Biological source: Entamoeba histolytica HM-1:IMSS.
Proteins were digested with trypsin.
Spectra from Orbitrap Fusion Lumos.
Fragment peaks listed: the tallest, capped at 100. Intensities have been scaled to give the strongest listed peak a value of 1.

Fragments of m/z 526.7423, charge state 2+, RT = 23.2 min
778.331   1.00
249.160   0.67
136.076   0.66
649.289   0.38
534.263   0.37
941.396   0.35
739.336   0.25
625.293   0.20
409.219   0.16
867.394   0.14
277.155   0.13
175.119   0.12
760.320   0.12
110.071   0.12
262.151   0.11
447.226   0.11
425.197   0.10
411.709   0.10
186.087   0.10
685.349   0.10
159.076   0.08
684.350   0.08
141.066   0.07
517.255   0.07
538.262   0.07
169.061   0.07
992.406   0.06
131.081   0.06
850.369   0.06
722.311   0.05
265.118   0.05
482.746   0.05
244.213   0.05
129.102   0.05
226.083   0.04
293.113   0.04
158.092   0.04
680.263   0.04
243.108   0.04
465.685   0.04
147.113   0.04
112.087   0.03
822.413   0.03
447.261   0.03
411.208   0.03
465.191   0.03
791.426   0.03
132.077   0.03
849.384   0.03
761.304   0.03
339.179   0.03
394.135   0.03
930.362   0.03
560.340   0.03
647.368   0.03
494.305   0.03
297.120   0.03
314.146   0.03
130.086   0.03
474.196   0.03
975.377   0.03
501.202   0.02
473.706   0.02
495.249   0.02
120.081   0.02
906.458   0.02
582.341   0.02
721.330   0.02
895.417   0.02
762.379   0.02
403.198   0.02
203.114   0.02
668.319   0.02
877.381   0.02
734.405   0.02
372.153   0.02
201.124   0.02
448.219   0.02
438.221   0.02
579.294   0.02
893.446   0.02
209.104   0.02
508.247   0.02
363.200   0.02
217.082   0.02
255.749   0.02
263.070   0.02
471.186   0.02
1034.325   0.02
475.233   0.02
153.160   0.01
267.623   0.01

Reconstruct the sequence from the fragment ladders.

Given a precursor m/z of 526.7423 and a charge of 2+, the neutral mass equals 1051.470 Da.

In the y series, reading runs from the C-terminus and begins at water plus a proton (19.018):
y1 175.119: +156.101 = R
y2 262.151: +87.032 = S
y3 409.219: +147.068 = F
y4 538.262: +129.043 = E
y5 625.293: +87.031 = S
y6 739.336: +114.043 = N
y7 867.394: +128.058 = Q
Gap between the last y ion and the whole peptide (MH+): 185.08 = a gap, perhaps A + N, or G + Q

The b series is read from the N-terminus and starts from a proton (1.007):
b2 186.087: +185.080 = a gap, perhaps A + N, or G + Q
b3 314.146: +128.059 = Q

From these steps alone: [gap 185.080]QNSEFSR.

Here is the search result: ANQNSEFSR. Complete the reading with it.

Gap 185.080 -> AN (185.080)
Calculated mass 1051.468 Da; observed 1051.470 Da.

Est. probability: 99%
Fragment matches: imm. R-NH3 = 112.09, imm. F = 120.08, a2 = 158.09, b2-NH3 = 169.06, y1 = 175.12, b2 = 186.09, y2 = 262.15, b3-NH3 = 297.12, b3 = 314.15, y3 = 409.22, y7-H2O²⁺ = 425.20, y4 = 538.26, y5 = 625.29, y6-H2O = 721.33, y6-NH3 = 722.31, y6 = 739.34, y7-H2O = 849.38, y7-NH3 = 850.37, y7 = 867.39